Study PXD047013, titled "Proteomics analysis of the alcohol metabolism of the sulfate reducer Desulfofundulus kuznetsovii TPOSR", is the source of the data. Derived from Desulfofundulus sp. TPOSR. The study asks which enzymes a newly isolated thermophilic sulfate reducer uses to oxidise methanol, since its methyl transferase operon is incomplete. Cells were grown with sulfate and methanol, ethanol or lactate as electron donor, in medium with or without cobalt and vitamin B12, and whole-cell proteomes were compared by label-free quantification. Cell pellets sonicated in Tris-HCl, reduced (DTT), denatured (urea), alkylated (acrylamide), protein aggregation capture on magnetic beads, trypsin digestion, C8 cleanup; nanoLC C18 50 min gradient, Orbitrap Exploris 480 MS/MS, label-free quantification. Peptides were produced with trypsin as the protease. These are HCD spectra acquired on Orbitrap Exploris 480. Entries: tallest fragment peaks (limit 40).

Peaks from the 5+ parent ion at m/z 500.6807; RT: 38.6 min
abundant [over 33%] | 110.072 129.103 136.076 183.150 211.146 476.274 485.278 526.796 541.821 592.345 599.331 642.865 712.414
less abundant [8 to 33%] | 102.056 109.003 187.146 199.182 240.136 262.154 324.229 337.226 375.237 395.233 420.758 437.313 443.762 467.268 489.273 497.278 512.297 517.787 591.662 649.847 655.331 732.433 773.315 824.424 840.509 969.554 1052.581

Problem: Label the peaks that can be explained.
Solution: y_2 +SR = 262.154, y_3 +L = 375.237, y_4 +H = 512.297, y_5 +S = 599.331, y_6 +I = 712.414, y_7 +K = 840.509, y_7 2+ = 420.758, y_8 +E = 969.554, y_8 2+ = 485.278, y_9 2+ +I = 541.821, y_10 2+ +T = 592.345, y_10 3+ = 395.233, y_11 2+ +T = 642.865, y_16 3+ = 655.331, b_2 +PL = 211.146, b_3 +I = 324.229, b_4 +L = 437.313, b_6 2+ +VH = 337.226, b_8 2+ +YD = 476.274, b_9 +T = 1052.581, b_9 2+ = 526.796, b_8-H2O 2+ = 467.268, b_9-H2O 2+ = 517.787, b_11-H2O 2+ = 649.847, a_2 = 183.150, precursor-NH3 5+ = 497.278, immonium E = 102.056, immonium H = 110.072, immonium Y = 136.076

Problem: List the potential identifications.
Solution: PLILVHYDTYTTIEKISHLSR
How sure: confident, 99%